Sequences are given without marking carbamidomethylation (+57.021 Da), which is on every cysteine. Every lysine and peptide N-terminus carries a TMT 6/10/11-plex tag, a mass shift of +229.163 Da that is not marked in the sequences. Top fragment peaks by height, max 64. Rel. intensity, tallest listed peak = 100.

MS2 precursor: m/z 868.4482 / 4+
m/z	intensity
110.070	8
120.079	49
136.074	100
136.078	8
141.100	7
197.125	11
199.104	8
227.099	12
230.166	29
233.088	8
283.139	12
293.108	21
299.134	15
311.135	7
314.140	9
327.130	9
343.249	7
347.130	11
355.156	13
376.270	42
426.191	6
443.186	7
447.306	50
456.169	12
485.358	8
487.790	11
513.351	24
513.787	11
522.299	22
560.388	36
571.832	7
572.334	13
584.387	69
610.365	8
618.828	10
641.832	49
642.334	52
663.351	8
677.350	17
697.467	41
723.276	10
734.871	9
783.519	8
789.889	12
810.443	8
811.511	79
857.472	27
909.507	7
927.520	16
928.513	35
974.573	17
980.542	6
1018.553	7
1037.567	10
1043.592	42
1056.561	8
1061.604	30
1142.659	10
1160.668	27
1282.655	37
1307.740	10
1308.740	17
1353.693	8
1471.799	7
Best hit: LGLALNYSVFYYEIQNAPEQACHLAK (confident, 99%)
Mods: only the fixed ones; Calculated mass: 3469.8110 Da; Mass error: -13.6 ppm; Protein match: 14-3-3 protein gamma (Ywhag, P61982); Neutral mass: 3469.764 Da; Order not shown by the fragments: G2-L3, Y11-N16, P18-E19, C22-H23
Peak identities: Imm-H (110.07), Imm-F (120.08), Imm-Y (136.07), internal-PE-CO (199.10), internal-PE (227.10), cleaved tag (230.17), internal-FY-CO (283.14), internal-YE (293.11), internal-YY-CO (299.13), internal-FY (311.14), internal-QNA (314.14), internal-YY (327.13), b1 (343.25), internal-PEQ (355.16), y1 (376.27), internal-APEQ (426.19), y2 (447.31), internal-YYE (456.17), a3 (485.36), b3 (513.35), y3 (560.39), b4 (584.39), y9^2 (641.83), y9^2+i (642.33), y10^2 (677.35), b5 (697.47), internal-PEQACH (723.28), a6 (783.52), y12-NH3^2 (789.89), b6 (811.51), y5 (857.47), y6 (928.51), b7 (974.57), b8-H2O (1043.59), y7 (1056.56), b8 (1061.60), b9-H2O (1142.66), b9 (1160.67), y9 (1282.66), b10 (1307.74), y10 (1353.69)

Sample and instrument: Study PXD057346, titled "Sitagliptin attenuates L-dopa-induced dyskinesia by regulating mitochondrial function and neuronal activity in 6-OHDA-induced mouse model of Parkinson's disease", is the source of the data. Material from Mus musculus was analysed. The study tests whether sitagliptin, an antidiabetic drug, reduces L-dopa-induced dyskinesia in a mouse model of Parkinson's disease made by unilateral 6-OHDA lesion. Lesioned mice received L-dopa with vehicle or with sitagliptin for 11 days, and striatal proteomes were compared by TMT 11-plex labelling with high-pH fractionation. Conditions of this sample: run type: fraction series; material: striatum; mixed conditions: vehicle + L-dopa and sitagliptin + L-dopa; fraction: fraction 01. Digestion was done with trypsin. Instrument: Orbitrap Exploris 240; fragmentation: HCD.